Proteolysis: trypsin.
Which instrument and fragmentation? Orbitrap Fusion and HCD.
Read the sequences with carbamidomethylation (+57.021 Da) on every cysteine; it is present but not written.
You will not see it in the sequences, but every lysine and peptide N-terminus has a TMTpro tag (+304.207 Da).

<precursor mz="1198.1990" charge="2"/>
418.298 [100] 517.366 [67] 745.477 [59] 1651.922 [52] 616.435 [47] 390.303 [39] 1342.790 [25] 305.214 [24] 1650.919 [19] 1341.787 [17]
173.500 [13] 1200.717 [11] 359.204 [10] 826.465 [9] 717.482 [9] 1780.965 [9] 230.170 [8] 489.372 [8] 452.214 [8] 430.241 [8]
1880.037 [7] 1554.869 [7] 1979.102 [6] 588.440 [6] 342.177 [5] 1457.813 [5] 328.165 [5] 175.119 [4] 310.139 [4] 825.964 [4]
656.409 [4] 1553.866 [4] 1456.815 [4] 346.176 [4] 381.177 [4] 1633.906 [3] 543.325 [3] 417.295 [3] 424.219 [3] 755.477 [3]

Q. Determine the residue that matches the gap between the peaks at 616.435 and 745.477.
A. The residue mass of glutamate (E) is 129.043, which matches the gap of 129.042.

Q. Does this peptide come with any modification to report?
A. No modifications to list.

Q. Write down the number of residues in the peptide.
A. It contains 20 residues.

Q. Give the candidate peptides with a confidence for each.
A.
* IVVEPPDAAPFTVVLLAPSR (99%)

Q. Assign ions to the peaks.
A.
m/z 418.298: b1
m/z 517.366: b2
m/z 745.477: b4
m/z 616.435: b3
m/z 390.303: a1
m/z 1342.790: y13+i
m/z 305.214: whole tag
m/z 1650.919: y16
m/z 1341.787: y13
m/z 359.204: y3
m/z 717.482: a4
m/z 489.372: a2
m/z 452.214: internal PPDAA
m/z 430.241: y4
m/z 1554.869: y15+i
m/z 588.440: a3
m/z 342.177: y3-17
m/z 1457.813: y14+i
m/z 328.165: internal PFT-18
m/z 175.119: y1
m/z 310.139: internal PPD
m/z 825.964: y16(2+)
m/z 656.409: y6
m/z 1553.866: y15
m/z 1456.815: y14
m/z 346.176: internal PFT
m/z 381.177: internal PPDA
m/z 1633.906: y16-17
m/z 543.325: y5
m/z 755.477: y7